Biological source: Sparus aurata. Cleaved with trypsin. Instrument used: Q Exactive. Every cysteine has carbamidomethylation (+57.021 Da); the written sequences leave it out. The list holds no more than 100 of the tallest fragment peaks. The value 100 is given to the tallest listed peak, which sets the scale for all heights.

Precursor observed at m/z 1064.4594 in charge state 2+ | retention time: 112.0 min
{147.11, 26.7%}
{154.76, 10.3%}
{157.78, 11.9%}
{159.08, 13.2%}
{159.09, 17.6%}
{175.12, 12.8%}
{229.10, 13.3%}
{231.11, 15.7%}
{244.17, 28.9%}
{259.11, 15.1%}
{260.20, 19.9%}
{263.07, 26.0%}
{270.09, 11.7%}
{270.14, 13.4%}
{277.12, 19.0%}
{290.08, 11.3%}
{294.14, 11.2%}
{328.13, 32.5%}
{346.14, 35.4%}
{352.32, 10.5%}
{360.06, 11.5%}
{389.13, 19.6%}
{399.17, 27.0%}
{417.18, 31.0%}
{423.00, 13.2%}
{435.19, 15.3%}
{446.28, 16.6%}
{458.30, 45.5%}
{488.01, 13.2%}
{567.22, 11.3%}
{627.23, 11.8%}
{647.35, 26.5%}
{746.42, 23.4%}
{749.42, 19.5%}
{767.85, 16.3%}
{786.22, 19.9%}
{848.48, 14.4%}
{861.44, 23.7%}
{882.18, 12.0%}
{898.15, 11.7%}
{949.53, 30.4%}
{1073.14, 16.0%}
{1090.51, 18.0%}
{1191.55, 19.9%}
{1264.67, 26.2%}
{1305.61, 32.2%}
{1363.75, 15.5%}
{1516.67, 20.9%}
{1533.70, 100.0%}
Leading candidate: EFSACPMNTNDDVNSWLK
Certainty: almost certain, 99%
Modifications: only the fixed ones
Elemental formula: C90H134N24O32S2
Monoisotopic mass: 2126.9037 Da
Precursor mass error: +0.2 ppm
Source protein: Chromosome 11 open reading frame 54 (C11orf54, A0A671U1P1)
Position in protein: 226-243
Fragment ions: y1 147.11; internal SA 159.08; imm(W) 159.09; internal PM 229.10; b2-H2O 259.11; y2 260.20; b2 277.12; b3-H2O 346.14; internal CPM 389.13; b4-H2O 417.18; b4 435.19; y3 446.28; y5 647.35; y6 746.42; y7 861.44; y9 1090.51; y10 1191.55; y11 1305.61; y13-NH3 1516.67; y13 1533.70
Likely co-fragmented peptide: M[+15.9949]DSTANEVESVTVSGFPTLK, charge 2, m/z 1064.51; its peaks: b2 263.07; y4 458.30; y7 749.42; y8 848.48; y9 949.53; y12 1264.67; y13 1363.75